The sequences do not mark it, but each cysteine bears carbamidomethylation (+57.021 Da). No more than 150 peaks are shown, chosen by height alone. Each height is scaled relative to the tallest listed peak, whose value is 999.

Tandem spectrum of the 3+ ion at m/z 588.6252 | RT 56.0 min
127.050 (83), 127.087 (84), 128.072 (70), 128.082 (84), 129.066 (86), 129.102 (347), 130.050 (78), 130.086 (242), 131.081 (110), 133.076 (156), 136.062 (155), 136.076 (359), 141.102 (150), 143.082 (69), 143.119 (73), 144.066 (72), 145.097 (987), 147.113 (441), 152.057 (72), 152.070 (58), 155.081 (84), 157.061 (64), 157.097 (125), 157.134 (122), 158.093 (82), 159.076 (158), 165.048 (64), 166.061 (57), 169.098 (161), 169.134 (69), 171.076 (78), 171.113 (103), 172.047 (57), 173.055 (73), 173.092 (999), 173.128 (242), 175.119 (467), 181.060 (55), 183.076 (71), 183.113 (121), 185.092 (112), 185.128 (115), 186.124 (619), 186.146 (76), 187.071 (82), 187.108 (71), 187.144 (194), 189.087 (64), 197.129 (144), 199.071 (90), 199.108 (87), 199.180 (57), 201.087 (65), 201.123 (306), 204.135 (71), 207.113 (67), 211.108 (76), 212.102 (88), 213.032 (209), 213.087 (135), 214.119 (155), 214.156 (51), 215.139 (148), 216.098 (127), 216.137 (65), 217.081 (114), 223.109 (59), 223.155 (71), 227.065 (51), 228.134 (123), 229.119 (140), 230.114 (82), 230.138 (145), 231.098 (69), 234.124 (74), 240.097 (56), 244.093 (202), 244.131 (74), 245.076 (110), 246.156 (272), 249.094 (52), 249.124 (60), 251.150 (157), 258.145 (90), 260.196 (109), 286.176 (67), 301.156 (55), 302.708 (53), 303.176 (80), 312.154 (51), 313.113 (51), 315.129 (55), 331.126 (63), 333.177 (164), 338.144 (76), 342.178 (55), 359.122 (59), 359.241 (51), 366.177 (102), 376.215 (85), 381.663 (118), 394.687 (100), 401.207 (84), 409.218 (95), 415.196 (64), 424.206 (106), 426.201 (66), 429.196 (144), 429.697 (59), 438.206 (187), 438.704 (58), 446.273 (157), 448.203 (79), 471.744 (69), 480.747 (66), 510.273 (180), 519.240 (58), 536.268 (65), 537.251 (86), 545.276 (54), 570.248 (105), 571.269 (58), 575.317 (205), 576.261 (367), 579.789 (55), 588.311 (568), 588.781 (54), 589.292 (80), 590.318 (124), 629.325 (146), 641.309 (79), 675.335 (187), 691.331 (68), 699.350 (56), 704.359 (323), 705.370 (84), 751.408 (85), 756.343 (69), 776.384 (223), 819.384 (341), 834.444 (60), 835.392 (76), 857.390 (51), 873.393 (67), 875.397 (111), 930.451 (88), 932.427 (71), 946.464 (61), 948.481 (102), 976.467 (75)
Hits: {"LHDLHGDSITVGADGEK": "99%"}
Modifications: none | Chemical formula: C74H118N22O28 | Theoretical neutral mass: 1762.8486 Da | Precursor error: +2.9 ppm | Backbone bonds with an ion: 11 of 16 | Species: Caenorhabditis elegans
Peak assignments: 129.102 [y1-H2O], 130.086 [y1-NH3], 147.113 [y1], 223.155 [a2], 251.150 [b2], 258.145 [y2-H2O], 333.177 [y3], 366.177 [b3], 394.687 [b7^2+], 429.196 [b8-H2O^2+], 429.697 [b8-H2O^2+ isotope], 438.206 [b8^2+], 438.704 [b8^2+ isotope], 448.203 [y4], 519.240 [y5], 536.268 [b10-H2O^2+], 537.251 [y11-H2O^2+], 545.276 [b10^2+], 576.261 [y6], 675.335 [y7], 691.331 [y14-NH3^2+], 776.384 [y8], 857.390 [b8-H2O], 875.397 [b8]

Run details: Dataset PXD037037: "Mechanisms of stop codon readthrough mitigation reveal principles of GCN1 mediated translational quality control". The study covers Caenorhabditis elegans and Homo sapiens. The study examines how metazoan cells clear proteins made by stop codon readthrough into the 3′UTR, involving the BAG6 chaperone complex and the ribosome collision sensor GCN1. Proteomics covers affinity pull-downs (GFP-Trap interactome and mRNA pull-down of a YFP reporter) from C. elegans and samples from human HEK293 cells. The digest was prepared with trypsin. Data were collected with HCD fragmentation on Q Exactive HF.